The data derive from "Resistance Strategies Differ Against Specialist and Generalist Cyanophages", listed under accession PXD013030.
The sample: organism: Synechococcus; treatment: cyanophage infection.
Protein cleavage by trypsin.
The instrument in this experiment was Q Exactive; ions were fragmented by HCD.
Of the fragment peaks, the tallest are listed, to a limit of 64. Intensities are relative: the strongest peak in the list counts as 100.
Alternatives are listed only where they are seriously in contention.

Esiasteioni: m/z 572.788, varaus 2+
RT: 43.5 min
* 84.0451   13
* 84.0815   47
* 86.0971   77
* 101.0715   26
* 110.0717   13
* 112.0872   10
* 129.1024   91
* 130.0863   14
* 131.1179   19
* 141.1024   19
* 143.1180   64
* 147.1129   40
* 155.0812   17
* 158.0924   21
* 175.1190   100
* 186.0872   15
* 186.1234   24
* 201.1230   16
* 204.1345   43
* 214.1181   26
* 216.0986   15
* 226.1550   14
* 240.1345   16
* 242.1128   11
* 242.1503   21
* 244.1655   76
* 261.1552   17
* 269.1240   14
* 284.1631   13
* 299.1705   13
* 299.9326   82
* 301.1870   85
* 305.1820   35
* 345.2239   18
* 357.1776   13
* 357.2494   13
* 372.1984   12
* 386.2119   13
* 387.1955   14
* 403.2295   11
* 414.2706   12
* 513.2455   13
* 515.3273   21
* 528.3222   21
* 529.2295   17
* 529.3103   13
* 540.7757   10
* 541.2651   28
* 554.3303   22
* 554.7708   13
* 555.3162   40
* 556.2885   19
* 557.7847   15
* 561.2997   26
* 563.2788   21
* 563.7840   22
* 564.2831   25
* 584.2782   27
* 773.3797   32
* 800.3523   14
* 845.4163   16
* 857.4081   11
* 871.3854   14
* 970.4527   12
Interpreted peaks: {"y1": 175.1190, "y3": 345.2239, "y5": 561.2997, "y7": 773.3797, "y7²⁺": 387.1955, "b2": 216.0986, "b3": 372.1984, "b5": 584.2782, "b7": 800.3523, "b8": 871.3854, "b9": 970.4527, "y1-NH3": 158.0924, "p-H2O²⁺": 563.7840, "imm(E-H2O)": 84.0451, "imm(R-NH3)": 112.0872, "p-H2O²⁺+i": 564.2831}
Leading candidate: [Carbamidomethyl]-SARPDSEAVR
Confidence in the match: tentative, 50%
Neutral mass: 1143.561 Da